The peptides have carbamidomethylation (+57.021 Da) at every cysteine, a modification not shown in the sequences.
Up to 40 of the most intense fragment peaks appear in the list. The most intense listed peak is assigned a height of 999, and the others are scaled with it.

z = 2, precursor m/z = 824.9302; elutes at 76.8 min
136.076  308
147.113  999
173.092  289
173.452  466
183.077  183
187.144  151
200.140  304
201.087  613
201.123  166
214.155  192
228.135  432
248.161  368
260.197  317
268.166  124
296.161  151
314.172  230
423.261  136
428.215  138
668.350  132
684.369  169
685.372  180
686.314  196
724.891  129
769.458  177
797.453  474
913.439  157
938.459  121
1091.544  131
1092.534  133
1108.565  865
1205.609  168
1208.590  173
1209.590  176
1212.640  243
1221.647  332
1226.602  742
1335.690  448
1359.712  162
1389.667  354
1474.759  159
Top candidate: EAINLGLDREDYIK
Estimated confidence: high
Modified residues: none
Chemical formula: C72H117N19O25
Monoisotopic mass: 1647.8468 Da
Mass error: -0.6 ppm
Share of listed intensity explained: 68%
Bond coverage: 8 of 13
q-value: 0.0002
From protein: ABC transporter, substrate-binding protein, family 5 (oppA, D5RFD6)
Protein positions: 276-289
Species: Fusobacterium nucleatum
Order not shown by the fragments: E1-A2, G6-L7, D8-D11
Peak identities:
immonium Y: 136.08
y1: 147.11
a2: 173.09
b2-18: 183.08
int IN-28: 200.14
b2: 201.09
int IN: 228.14
y2: 260.20
b3-18: 296.16
b3: 314.17
y3: 423.26
b4: 428.22
y11(2+): 668.35
y12(2+): 724.89
y7: 938.46
y9-17: 1091.54
y9: 1108.57
b11-18: 1208.59
b11-18 M+1: 1209.59
y10: 1221.65
b11: 1226.60
y11: 1335.69
b12: 1389.67

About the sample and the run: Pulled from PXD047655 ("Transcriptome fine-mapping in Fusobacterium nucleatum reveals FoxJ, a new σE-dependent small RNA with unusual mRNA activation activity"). Material from Fusobacterium nucleatum subsp. nucleatum ATCC 23726 was analysed. Sample conditions: strain: ATCC 23726; material: cells; genome: NZ_CP028109.1. The enzyme used for digestion was trypsin. Acquisition details: instrument Orbitrap Fusion, fragmentation HCD.